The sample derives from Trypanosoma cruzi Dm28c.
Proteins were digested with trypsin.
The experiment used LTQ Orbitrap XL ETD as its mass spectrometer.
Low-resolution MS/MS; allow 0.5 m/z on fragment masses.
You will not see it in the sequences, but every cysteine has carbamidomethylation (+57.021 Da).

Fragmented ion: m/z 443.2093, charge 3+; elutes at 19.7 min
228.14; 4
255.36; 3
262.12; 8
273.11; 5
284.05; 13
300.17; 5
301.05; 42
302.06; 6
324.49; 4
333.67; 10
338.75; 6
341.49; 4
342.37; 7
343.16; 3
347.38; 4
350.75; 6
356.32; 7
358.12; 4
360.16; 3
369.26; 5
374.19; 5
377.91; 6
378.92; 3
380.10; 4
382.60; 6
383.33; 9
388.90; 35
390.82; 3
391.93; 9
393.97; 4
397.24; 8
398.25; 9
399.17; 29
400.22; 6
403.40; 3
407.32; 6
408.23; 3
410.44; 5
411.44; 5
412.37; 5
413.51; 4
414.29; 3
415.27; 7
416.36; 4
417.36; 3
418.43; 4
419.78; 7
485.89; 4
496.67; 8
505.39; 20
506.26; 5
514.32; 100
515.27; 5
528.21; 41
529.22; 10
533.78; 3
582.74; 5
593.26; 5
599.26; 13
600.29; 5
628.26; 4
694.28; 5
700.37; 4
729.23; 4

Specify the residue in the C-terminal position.
Arginine [R].

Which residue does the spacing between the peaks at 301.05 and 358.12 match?
Observed difference: 57.07. Matching residue: glycine (G). Residue mass: 57.02.

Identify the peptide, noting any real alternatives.
YHGVGNTAEHSR (0.99)

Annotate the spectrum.
262.12 -> y(2)+; 273.11 -> a(2)+; 284.05 -> b(2)-NH3+; 301.05 -> b(2)+; 358.12 -> b(3)+; 388.90 -> y(11)+++; 391.93 -> b(8)-H2O++; 399.17 -> y(3)+; 400.22 -> y(3)+ 13C; 505.39 -> y(10)-H2O++; 514.32 -> y(10)++; 528.21 -> y(4)+; 529.22 -> y(4)+ 13C; 599.26 -> y(5)+; 600.29 -> y(5)+ 13C; 628.26 -> b(6)+; 700.37 -> y(6)+; 729.23 -> b(7)+

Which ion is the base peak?
Assignment for m/z 514.32: y(10)++, i.e. the last 10 residues (GVGNTAEHSR), charge 2+.